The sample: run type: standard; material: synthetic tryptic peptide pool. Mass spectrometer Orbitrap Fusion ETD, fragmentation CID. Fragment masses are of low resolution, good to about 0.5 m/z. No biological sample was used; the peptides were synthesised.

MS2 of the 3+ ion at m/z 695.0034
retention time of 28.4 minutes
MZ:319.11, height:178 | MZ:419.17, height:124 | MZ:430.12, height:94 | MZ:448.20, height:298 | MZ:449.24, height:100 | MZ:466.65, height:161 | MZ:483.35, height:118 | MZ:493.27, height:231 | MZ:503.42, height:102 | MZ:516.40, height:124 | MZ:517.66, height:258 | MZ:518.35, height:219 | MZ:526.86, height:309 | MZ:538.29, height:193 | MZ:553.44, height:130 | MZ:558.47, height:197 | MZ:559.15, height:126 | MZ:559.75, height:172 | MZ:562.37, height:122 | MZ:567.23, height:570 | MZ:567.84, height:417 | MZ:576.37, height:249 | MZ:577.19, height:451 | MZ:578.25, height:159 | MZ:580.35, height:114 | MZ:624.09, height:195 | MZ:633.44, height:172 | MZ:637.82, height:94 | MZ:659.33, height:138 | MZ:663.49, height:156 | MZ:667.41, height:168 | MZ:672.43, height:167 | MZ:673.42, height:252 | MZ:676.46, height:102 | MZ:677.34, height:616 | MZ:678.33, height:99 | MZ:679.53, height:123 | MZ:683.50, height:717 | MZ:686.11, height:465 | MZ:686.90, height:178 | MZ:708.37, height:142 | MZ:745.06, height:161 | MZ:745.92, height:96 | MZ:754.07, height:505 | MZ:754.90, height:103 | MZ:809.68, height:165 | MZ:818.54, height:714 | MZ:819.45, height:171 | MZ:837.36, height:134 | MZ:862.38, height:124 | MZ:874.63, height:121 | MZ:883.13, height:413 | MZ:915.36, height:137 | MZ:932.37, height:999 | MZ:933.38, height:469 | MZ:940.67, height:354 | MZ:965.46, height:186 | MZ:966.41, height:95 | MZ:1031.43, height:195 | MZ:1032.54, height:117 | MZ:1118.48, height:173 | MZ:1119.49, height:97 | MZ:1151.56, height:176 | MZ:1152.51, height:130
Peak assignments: 319.11 (y3); 448.20 (y4); 577.19 (y5); 932.37 (y8); 466.65 (y8^2); 1031.43 (y9); 516.40 (y9^2); 1118.48 (y10); 559.75 (y10^2); 493.27 (b4); 580.35 (b5); 708.37 (b6); 837.36 (b7); 419.17 (b7^2); 965.46 (b8); 483.35 (b8^2); 526.86 (b9^2); 1151.56 (b10); 576.37 (b10^2); 633.44 (b11^2); 754.07 (b13^2); 818.54 (b14^2); 883.13 (b15^2); 940.67 (b16^2); 430.12 (y4-H2O); 915.36 (y8-NH3); 567.23 (b10-H2O^2); 449.24 (y4 iso1); 578.25 (y5 iso1); 933.38 (y8 iso1); 966.41 (b8 iso1); 1032.54 (y9 iso1); 1119.49 (y10 iso1); 1152.51 (b10 iso1)
Top candidate: HELLSQEQSVNQLEEDGK 99%
Bond coverage: 12 of 17 | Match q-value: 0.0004